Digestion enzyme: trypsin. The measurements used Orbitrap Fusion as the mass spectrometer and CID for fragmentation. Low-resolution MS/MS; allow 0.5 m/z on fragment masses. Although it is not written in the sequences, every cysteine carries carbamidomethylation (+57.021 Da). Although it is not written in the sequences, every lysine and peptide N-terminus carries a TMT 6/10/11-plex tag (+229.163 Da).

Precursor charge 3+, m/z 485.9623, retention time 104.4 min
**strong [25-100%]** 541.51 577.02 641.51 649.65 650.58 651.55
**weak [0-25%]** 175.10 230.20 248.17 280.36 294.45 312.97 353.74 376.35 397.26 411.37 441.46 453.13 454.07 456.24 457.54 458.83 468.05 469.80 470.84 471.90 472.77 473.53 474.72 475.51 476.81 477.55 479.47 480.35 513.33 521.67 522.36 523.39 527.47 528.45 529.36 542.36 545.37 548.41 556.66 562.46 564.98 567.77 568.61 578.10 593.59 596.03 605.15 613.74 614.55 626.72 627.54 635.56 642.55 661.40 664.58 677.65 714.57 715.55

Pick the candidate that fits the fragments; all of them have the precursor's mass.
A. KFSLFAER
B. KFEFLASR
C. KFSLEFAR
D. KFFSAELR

A, sequence KFSLFAER. b and y ions matched in the spectrum: 9 for A, 5 for B, 7 for C and 4 for D.

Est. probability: 0.98
Peak identities: 175.10 (y1); 294.45 (b1^2+); 411.37 (b3^2+); 468.05 (b4^2+); 522.36 (y4); 541.51 (b5^2+); 577.02 (b6^2+); 641.51 (b7^2+)